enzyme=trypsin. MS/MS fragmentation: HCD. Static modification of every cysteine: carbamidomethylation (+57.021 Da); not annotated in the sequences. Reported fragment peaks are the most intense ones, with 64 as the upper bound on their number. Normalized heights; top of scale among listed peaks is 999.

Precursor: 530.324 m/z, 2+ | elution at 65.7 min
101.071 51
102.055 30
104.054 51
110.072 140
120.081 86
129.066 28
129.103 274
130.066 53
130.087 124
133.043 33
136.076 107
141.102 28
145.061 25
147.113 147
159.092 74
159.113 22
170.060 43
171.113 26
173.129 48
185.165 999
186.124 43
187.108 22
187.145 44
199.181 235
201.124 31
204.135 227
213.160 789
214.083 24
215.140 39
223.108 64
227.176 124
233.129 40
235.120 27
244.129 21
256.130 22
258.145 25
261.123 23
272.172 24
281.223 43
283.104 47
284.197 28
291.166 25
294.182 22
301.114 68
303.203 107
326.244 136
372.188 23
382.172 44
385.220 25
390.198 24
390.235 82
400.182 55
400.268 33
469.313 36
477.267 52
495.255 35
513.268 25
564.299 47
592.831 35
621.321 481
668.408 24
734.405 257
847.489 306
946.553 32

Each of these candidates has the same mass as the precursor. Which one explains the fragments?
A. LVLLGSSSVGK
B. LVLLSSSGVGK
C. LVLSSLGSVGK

A
A count of matched b and y ions gives 12 for A, 9 for B and 9 for C.

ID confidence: 99%
Fragment ions: y1+ at 147.11; y2+ at 204.14; y3+ at 303.20; y4+ at 390.24; y5+ at 477.27; y6+ at 564.30; y7+ at 621.32; y8+ at 734.41; y9+ at 847.49; y10+ at 946.55; b2+ at 213.16; b3+ at 326.24; y1-H2O+ at 129.10; y1-NH3+ at 130.09; y2-H2O+ at 186.12; y2-NH3+ at 187.11; a2+ at 185.17; int GS at 145.06; int LG at 171.11; int LL-CO at 199.18; int LL at 227.18; int SVG at 244.13; int LGS at 258.15; int LLG at 284.20